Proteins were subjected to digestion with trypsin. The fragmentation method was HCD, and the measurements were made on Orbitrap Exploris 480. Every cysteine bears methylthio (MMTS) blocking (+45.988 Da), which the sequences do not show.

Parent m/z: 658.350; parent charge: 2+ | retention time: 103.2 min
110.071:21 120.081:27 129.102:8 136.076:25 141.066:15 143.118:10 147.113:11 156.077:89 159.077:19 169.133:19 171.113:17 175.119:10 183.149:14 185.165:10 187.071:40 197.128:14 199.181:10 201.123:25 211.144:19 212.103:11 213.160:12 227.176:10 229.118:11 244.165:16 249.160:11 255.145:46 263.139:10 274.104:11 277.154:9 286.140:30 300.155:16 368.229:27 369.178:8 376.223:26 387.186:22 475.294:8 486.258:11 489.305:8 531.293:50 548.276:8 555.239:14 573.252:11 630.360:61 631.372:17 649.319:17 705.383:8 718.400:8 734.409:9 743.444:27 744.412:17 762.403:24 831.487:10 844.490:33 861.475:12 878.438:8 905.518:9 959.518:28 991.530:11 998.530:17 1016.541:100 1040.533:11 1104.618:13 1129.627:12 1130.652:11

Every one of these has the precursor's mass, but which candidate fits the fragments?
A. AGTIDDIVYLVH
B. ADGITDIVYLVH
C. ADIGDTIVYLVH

C.

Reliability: 99%
Fragment assignments: 156.077 is y1 | 255.145 is y2 | 368.229 is y3 | 531.293 is y4 | 630.360 is y5 | 743.444 is y6 | 844.490 is y7 | 959.518 is y8 | 1016.541 is y9 | 1129.627 is y10 | 187.071 is b2 | 300.155 is b3 | 573.252 is b6 | 998.530 is y9-H2O | 555.239 is b6-H2O | 159.077 is a2 | 143.118 is internal-IG-CO | 171.113 is internal-IG | 185.165 is internal-IV-CO | 201.123 is internal-DI-CO | 213.160 is internal-IV | 229.118 is internal-DI | 249.160 is internal-YL-CO | 263.139 is internal-VY | 274.104 is internal-GDT | 277.154 is internal-YL | 286.140 is internal-DIG | 376.223 is internal-IVY | 387.186 is internal-IGDT | 475.294 is internal-VYLV | 489.305 is internal-IVYL | 110.071 is immonium H | 136.076 is immonium Y